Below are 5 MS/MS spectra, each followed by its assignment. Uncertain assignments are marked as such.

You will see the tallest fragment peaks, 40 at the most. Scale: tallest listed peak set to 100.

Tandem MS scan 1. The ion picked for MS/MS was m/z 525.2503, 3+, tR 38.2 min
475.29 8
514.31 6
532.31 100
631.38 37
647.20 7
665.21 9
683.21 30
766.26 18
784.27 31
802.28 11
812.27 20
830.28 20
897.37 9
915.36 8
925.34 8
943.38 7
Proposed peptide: EEDIDGFLVGGASLK and an aluminium ion in place of three protons (+23.958 Da), position not fixed by the fragments 40%
Fragment assignments: y5 = 475.29; y6 = 532.31; y7 = 631.38; b6 = 683.21; b7 = 830.28; b6-H2O = 665.21; b7-H2O = 812.27

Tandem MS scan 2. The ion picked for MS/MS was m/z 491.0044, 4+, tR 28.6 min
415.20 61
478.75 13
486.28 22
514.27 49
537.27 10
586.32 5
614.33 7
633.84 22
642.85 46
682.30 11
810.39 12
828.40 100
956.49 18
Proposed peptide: P[Oxidation]GIMVYGGTIKPGHFQDK 50% or PGIM[Oxidation]VYGGTIKPGHFQDK 40%
Fragment assignments (best match): y4 = 537.27; y7 = 828.40; y8 = 956.49; y8^2 = 478.75; y11^2 = 614.33; y12^2 = 642.85; b4 = 415.20; b5 = 514.27; y7-H2O = 810.39; y12-H2O^2 = 633.84; int PGHFQD = 682.30

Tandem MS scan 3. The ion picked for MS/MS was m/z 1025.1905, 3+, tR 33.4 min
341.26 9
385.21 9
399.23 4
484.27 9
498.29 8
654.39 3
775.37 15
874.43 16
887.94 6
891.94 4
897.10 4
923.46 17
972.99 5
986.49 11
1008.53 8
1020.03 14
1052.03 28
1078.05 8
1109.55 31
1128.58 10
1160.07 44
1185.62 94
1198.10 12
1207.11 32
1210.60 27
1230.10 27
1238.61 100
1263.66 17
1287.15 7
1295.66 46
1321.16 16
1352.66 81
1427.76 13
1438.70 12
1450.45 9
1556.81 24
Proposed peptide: VVGIDLGTTN[Deamidated]SAVAAM[Oxidation]EGGKPTIVTNAEGQR 85%
Fragment assignments: y7 = 775.37; y8 = 874.43; y11 = 1185.62; y14 = 1427.76; y15 = 1556.81; y17^2 = 887.94; y18^2 = 923.46; y19^2 = 972.99; y20^2 = 1008.53; y21^2 = 1052.03; y22^2 = 1109.55; y23^2 = 1160.07; y24^2 = 1210.60; y26^2 = 1295.66; b5 = 484.27; b7 = 654.39; y21-CH4SO^2 = 1020.03; y25-H2O^2 = 1230.10; y26-NH3^2 = 1287.15

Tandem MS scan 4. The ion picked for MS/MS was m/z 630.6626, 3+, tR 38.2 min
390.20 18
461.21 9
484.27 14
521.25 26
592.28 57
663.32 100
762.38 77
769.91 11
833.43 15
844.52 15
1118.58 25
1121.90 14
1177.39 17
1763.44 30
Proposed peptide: VVGIDLGTTNSAVAAMEGGK 90%
Fragment assignments: y4 = 390.20; y5 = 521.25; y6 = 592.28; y7 = 663.32; y8 = 762.38; y9 = 833.43; b5 = 484.27

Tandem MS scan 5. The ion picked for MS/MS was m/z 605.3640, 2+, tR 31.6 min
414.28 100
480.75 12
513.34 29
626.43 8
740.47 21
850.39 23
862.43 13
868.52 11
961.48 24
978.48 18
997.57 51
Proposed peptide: LVEQNIVPGIK 99%
Fragment assignments: y4 = 414.28; y5 = 513.34; y6 = 626.43; y7 = 740.47; y8 = 868.52; y9 = 997.57

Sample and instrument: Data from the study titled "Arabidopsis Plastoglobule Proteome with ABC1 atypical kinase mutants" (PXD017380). Species: Arabidopsis thaliana. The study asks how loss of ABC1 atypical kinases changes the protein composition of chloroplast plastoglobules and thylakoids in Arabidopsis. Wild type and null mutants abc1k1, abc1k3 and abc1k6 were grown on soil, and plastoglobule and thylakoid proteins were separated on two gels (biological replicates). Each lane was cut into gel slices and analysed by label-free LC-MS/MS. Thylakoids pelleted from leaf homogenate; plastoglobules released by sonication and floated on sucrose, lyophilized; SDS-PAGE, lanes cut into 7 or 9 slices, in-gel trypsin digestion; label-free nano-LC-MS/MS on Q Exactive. The proteins underwent trypsin digestion. Mass spectrometer: Q Exactive.